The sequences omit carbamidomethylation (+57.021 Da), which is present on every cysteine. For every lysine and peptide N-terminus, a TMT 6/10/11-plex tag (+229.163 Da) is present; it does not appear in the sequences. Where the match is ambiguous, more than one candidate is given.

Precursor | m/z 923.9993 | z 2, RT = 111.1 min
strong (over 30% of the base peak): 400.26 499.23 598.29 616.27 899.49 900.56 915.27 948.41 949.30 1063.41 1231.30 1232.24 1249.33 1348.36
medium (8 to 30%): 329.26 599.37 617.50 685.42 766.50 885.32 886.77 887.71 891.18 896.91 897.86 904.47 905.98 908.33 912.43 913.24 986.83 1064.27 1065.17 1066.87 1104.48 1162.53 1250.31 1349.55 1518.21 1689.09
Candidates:
  VAVVSVDGCDTGVALR | confident, 99%
Modified residues: only the fixed ones; Elemental formula: C75[13C]4H136N21[15N]O26S; Explained intensity: 73%; Source protein: Cadherin EGF LAG seven-pass G-type receptor 2 (Celsr2, Q9R0M0); Position in protein: 1479-1494; Organism: Mus musculus; Measured neutral mass: 1845.984 Da
Fragment assignments: 948.41 is y9, 899.49 is b7, 616.27 is y6, 499.23 is b3, 1249.33 is y12, 1231.30 is b10, 598.29 is b4, 915.27 is precursor-H2O++, 1348.36 is y13, 949.30 is y9 13C, 1232.24 is b10 13C, 900.56 is b7 13C, 1063.41 is y10, 400.26 is b2, 1250.31 is y12 13C, 1349.55 is y13 13C, 891.18 is y8, 599.37 is b4 13C, 1064.27 is y10 13C, 329.26 is b1, 685.42 is b5, 766.50 is b6-H2O, 1162.53 is y11

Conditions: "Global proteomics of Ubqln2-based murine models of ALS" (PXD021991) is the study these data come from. Organisms in this study: Homo sapiens and Mus musculus. Sample conditions: material: hippocampus; tmt channels: Ubqln2 knockout and wild type littermates mixed; method: TMT10-plex SPS-MS3, Orbitrap Fusion; fraction: 4. Protease: trypsin. Method used for fragmentation: CID. Fragments were measured at unit resolution, so match them within 0.5 m/z.